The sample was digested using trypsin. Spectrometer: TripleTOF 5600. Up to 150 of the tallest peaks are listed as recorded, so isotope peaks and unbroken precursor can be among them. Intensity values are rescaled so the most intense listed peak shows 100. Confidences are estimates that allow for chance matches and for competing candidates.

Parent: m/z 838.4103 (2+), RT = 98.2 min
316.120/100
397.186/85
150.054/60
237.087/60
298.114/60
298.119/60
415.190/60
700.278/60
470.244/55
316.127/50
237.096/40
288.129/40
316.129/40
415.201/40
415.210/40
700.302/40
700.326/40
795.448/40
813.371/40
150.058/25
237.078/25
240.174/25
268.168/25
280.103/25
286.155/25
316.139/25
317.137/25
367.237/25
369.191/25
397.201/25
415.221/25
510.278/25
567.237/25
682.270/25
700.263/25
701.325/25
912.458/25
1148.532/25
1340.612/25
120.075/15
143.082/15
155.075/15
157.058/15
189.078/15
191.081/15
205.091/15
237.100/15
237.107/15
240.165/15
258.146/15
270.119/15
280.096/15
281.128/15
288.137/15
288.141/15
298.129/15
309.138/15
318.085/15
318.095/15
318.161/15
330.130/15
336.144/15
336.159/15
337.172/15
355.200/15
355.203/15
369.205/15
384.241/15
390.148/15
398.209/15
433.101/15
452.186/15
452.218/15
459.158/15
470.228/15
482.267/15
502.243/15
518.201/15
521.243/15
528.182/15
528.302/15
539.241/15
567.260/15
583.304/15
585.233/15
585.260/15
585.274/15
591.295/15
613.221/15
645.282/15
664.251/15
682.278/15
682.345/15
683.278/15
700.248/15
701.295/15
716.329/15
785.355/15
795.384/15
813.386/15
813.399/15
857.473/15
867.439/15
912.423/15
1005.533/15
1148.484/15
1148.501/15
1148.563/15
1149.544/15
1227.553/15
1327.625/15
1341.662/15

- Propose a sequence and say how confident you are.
  EWVLPGLSDDDIVSM (99%)

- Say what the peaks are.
    150.058 y1
  237.087 y2
  288.137 a2
  298.119 b2-H2O
  316.129 b2
  336.159 y3
  397.186 b3-H2O
  415.201 b3
  510.278 b4-H2O
  682.345 b6
  795.448 b7
  1148.532 y11
  1149.544 y11 iso1
  1227.553 b11
  1340.612 b12

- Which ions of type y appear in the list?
  y1, y2, y3 and y11.

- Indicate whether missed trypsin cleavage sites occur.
  No, none.

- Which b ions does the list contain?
  b2, b3, b6, b7, b11 and b12.